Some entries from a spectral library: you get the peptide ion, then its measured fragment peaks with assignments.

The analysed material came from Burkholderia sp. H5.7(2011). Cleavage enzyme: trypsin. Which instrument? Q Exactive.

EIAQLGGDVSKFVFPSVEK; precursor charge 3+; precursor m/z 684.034
147.112 24 y1
175.118 9
187.145 14
197.128 27
200.104 48 int(AQ)
215.138 100 a2
225.123 9 b2-H2O
230.076 8 int(GGD)
243.133 14 b2
258.144 8 y2-H2O
268.161 9
276.155 11 y2
296.159 11 b3-H2O
303.660 29
313.185 11 int(IAQ)
424.220 10 b4-H2O
559.306 60 y5
706.377 43 y6
748.390 49 y14(2+)
804.932 28 y15(2+)
805.441 58 y7
860.436 24
860.954 9
904.472 21 y17(2+)
952.511 13 y8
1167.626 8 y10
1168.624 9 y10 isotope
Probability: 0.99

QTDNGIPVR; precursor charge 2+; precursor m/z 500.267
70.066 14 immonium P
72.082 15 immonium V
74.061 7 immonium T
83.061 4
84.045 13 immonium Q-NH3
84.081 11
86.097 19 immonium L/I
88.040 5 immonium D
101.072 12 a1
110.072 11
120.081 7
129.103 13
136.076 9
140.071 10
143.118 5
158.093 4 y1-NH3
175.119 48 y1
184.109 12
185.092 10
191.119 7
195.076 6
202.119 6 a2
207.693 7
212.103 9 b2-H2O
213.087 6 b2-NH3
230.077 3 int(DN)
230.114 6 b2
240.135 3
271.177 4 y5(2+)
272.171 7
274.188 5 y2
287.099 4 int(DNG)
305.178 3
327.130 5 b3-H2O
337.150 4
353.229 4 y3-H2O
354.215 11 y3-NH3
355.162 5
355.697 4
371.240 100 y3
379.680 4
397.134 5
442.157 4 b4-NH3
477.779 3
481.167 8
482.256 11
482.751 11
484.324 7 y4
491.260 73 precursor-H2O(2+)
498.198 3 b5-H2O
541.346 27 y5
549.227 7
567.243 14
583.286 3
609.346 8
611.277 6 b6-H2O
638.361 4 y6-NH3
655.389 23 y6
738.377 3
753.387 5 y7-NH3
770.417 30 y7
781.380 4
825.444 4
871.462 11 y8
Probability: 0.99

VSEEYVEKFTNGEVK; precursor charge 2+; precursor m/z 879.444
129.103 10 y1-H2O
136.076 12 immonium Y
147.113 9 y1
181.097 6
187.108 4 b2
226.155 4
227.103 7
235.119 4
244.166 25
246.182 8 y2
287.103 38
292.131 6
298.142 6 b3-H2O
332.161 100
343.128 3
346.126 6
355.198 8
360.156 43
373.208 3
407.156 10
423.225 4
445.192 5 b4
509.187 5
513.197 8
534.310 11
536.311 5
543.313 4
580.263 4 a5
586.248 4
590.246 4 b5-H2O
608.256 6 b5
647.346 10
657.343 5 y11(2+)
676.363 29
709.322 5
721.867 5 y12(2+)
758.407 11
786.385 3 y13(2+)
790.405 32
794.412 11 y7
822.424 7
824.455 6
826.929 5
829.900 9 y14(2+)
870.427 4 precursor-H2O(2+)
871.487 10
921.504 5
922.503 12 y8
928.961 4
977.492 10
1033.531 3 y9-H2O
1050.551 16
1051.544 18 y9
1067.612 36
1069.555 4
1108.526 4
1115.537 4
1150.616 12 y10
1196.649 4
1216.599 5
1293.708 94
1313.673 8 y11
1336.642 4
1579.802 16
Probability: 0.90